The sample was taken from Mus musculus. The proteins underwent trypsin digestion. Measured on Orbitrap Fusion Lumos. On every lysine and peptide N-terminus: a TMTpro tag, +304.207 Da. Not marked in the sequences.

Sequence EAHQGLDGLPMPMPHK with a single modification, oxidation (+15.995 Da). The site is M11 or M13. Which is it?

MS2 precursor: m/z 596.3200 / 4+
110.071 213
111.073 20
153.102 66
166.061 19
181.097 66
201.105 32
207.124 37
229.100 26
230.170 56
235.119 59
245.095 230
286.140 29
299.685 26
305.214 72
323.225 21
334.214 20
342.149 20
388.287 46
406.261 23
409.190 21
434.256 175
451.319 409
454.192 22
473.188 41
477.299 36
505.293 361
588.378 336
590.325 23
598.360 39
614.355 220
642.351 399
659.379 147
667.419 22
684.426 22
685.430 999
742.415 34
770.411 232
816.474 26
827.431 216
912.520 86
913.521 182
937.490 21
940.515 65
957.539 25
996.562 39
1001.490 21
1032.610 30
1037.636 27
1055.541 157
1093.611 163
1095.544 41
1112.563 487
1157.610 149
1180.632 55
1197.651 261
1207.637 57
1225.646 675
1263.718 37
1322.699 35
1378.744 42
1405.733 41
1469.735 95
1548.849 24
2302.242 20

Looking at y4 at 816.474, y5 at 913.521 and b11 at 1469.735, the match is with M11, not with M13. The modification is on M11: EAHQGLDGLPM[+15.9949]PMPHK.

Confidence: very high, 99%
Ion assignments:
685.430,y3
1225.646,b9
1112.563,b8
451.319,y1
642.351,b3
505.293,b2
588.378,y2
1197.651,a9
770.411,b4
245.095,internal PM[+15.9949]
614.355,a3
827.431,b5
110.071,H immonium
913.521,y5
434.256,b1
1093.611,y7-CH4SO
1055.541,b7
1157.610,y7
1469.735,b11
912.520,a6
305.214,whole tag
940.515,b6
235.119,internal PH
1207.637,b9-H2O
1378.744,y10-CH4SO
1095.544,b8-NH3
473.188,internal PM[+15.9949]PM
1405.733,b11-CH4SO
996.562,y6-CH4SO
1263.718,y9-CH4SO
207.124,internal PH-CO
477.299,a2
1322.699,b10
742.415,a4
201.105,internal PM-CO
286.140,internal GLD
229.100,internal PM
816.474,y4
1548.849,y12-CH4SO
406.261,a1
667.419,y3-H2O
342.149,internal PM[+15.9949]P
111.073,H immonium+i